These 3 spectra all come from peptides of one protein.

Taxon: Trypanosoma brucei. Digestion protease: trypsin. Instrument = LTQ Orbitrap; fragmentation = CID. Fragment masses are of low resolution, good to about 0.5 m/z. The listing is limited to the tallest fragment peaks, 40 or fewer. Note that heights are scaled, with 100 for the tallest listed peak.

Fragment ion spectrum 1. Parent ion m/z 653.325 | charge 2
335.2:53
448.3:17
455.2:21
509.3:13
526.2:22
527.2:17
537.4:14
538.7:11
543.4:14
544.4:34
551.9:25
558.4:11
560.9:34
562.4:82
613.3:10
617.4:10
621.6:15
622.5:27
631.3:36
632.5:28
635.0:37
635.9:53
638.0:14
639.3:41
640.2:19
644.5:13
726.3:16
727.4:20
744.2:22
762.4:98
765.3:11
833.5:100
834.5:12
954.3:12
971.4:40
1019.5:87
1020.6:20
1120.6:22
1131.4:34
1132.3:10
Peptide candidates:
- NATWAISNLC[+57.0215]R (confidence 99%)
Matched peaks: y_2 = 335.2, y_3 = 448.3, b_4-H2O = 455.2, b_5-H2O = 526.2, b_5 or y_4-H2O = 544.4, y_9^2 = 560.9, y_4 = 562.4, b_6-H2O = 639.3, b_6-H2O 13C = 640.2, parent-H2O^2 = 644.5, b_7-H2O = 726.3, b_7-NH3 = 727.4, y_6 = 762.4, y_7 = 833.5, y_7 13C = 834.5, b_9 = 971.4, y_8 = 1019.5, y_8 13C = 1020.6, y_9 = 1120.6

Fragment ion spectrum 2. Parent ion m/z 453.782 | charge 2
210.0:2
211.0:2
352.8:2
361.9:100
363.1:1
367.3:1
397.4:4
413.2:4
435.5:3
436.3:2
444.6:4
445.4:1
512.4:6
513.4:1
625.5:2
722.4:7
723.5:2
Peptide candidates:
- LAPLVTHR (confidence 99%)
Matched peaks: y_6^2 = 361.9, y_7^2 = 397.4, y_3 = 413.2, y_4 = 512.4, y_4 13C = 513.4, y_6 = 722.4, y_6 13C = 723.5

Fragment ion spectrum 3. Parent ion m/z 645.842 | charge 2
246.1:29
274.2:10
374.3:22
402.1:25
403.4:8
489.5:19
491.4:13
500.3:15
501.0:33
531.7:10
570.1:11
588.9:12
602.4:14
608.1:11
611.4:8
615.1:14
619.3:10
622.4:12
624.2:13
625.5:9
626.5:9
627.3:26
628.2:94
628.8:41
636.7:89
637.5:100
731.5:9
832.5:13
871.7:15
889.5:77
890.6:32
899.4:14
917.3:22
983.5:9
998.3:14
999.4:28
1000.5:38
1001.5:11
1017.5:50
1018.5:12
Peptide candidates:
- C[+57.0215]LQGTELDVKK (confidence 99%)
Matched peaks: a_2 = 246.1, b_2 = 274.2, y_3 = 374.3, b_3 = 402.1, y_5 = 602.4, parent-H2O^2 = 636.7, y_6 = 731.5, y_7 = 832.5, y_8 = 889.5, y_8 13C = 890.6, b_8-H2O = 899.4, b_8 = 917.3, b_9-NH3 = 999.4, y_9 = 1017.5, y_9 13C = 1018.5

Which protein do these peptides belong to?
Importin subunit alpha (Tb06.5F5.40, Q583S0).

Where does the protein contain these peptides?
NATWAISNLCR (230-240), LAPLVTHR (341-348), CLQGTELDVKK (386-396).

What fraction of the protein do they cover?
Of 533 residues, they cover 30 (6%).